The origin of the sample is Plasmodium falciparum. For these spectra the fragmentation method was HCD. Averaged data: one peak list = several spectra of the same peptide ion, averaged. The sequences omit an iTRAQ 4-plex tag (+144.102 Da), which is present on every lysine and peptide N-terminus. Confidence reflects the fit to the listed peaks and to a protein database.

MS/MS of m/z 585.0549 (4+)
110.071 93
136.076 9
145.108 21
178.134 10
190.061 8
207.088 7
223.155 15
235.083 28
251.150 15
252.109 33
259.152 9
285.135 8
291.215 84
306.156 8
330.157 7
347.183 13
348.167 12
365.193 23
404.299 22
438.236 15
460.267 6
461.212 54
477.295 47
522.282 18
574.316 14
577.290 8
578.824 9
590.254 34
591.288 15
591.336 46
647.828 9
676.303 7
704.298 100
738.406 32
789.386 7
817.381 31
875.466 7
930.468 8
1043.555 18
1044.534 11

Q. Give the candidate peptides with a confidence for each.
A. NSDENILNHLPAHFNWK
Probability: 99%

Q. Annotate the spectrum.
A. 110.071 is imm. H | 145.108 is cleaved tag | 223.155 is int HL-28 | 251.150 is int HL | 252.109 is int NH | 259.152 is b(1) | 285.135 is int HF | 291.215 is y(1) | 306.156 is int PAH | 365.193 is int LNH | 438.236 is y(5)^2 | 460.267 is y(2)-17 | 461.212 is b(3) | 477.295 is y(2) | 522.282 is y(7)^2 | 574.316 is y(3)-17 | 578.824 is y(8)^2 | 590.254 is b(4) | 591.288 is b(9)^2 | 591.336 is y(3) | 647.828 is b(10)^2 | 676.303 is a(5) | 704.298 is b(5) | 738.406 is y(4) | 789.386 is a(6) | 817.381 is b(6) | 875.466 is y(5) | 930.468 is b(7) | 1043.555 is y(7)